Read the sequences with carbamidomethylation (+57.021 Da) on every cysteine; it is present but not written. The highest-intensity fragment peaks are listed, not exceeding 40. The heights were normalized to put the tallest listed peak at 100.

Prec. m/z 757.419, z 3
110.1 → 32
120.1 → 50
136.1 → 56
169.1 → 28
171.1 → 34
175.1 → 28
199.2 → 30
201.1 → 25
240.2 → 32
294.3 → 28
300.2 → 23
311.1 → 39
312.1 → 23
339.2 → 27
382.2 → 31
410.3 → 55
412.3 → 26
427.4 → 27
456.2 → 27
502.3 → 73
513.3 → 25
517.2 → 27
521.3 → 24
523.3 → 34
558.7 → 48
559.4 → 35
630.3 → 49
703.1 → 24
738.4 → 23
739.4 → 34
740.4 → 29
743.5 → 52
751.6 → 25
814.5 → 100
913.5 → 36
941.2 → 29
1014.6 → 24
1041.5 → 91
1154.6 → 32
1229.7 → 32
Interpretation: PTLDAIAALHLLPENDVAQLR
Assignment confidence: highly likely
Elemental formula: C101H168N28O31; Calculated monoisotopic mass: 2269.2430 Da; Cleavages seen: 7 of 20; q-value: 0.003; Observed mass: 2269.235 Da
Peaks accounted for: immonium H = 110.1, a2 = 171.1, y1 = 175.1, b2 = 199.2, b4 = 427.4, b10++ = 502.3, y9++ = 521.3, b11++ = 558.7, y12++ = 703.1, prec-H2O+++ = 751.6, y9 = 1041.5, y10 = 1154.6, b12 = 1229.7

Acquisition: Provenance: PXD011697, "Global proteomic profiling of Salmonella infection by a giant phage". The sample under study is from Salmonella phage SPN3US. Recorded for this sample: material: cells; medium: M9CA medium with glucose. Enzyme: trypsin. Instrument | Orbitrap Fusion Lumos. Fragment tolerance: 0.5 m/z.